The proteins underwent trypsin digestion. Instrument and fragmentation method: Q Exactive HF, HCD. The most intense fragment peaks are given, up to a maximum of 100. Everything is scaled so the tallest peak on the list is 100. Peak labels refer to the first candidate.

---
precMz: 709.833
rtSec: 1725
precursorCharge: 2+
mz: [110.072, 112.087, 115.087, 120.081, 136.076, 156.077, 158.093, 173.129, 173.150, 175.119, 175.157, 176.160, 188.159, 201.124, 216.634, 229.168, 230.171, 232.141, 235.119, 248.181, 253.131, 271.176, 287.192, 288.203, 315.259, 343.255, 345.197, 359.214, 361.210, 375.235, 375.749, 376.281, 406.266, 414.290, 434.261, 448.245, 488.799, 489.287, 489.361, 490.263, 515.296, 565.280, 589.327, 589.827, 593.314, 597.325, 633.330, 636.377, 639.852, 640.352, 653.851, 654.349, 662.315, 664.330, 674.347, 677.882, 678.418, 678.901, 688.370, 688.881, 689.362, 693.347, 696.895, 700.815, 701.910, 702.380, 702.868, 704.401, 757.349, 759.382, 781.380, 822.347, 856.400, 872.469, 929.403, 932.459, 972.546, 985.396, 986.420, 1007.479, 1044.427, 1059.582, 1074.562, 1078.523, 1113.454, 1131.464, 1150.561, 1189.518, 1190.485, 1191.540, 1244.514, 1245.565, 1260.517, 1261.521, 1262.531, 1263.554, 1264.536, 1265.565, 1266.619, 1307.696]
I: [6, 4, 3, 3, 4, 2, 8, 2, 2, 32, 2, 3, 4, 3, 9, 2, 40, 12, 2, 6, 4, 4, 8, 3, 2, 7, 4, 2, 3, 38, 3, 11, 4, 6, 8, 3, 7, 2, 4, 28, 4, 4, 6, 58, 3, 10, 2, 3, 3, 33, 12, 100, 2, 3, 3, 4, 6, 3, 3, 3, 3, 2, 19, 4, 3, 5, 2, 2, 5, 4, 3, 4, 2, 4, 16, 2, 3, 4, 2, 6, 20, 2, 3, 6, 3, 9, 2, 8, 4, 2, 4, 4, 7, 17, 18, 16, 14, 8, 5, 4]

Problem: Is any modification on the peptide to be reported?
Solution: Yes, modified as follows: a TMT 6/10/11-plex tag on the N-terminus and carbamidomethylation on C4.

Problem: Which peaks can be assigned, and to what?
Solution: 230.171 whole tag, 375.235 y(3), 175.119 y(1), 490.263 y(4), 1044.427 b(7), 929.403 b(6), 597.325 b(3), 1131.464 b(8), 287.192 b(1), 434.261 b(2), 158.093 y(1)-17, 757.349 b(4), 136.076 imm. Y, 406.266 a(2), 271.176 y(2)-17, 822.347 y(7), 112.087 imm. R-17, 1113.454 b(8)-18, 288.203 y(2), 120.081 imm. F, 662.315 y(6)

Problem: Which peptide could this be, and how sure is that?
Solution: (tmt)-GFYC(cam)GDDSIR
Confidence: 99%

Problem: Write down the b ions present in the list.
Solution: b1, b2, b3, b4, b6, b7 and b8.

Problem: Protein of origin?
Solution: Phospholipid phosphatase 2 (Plpp2, Q8K593), residues 35 to 44.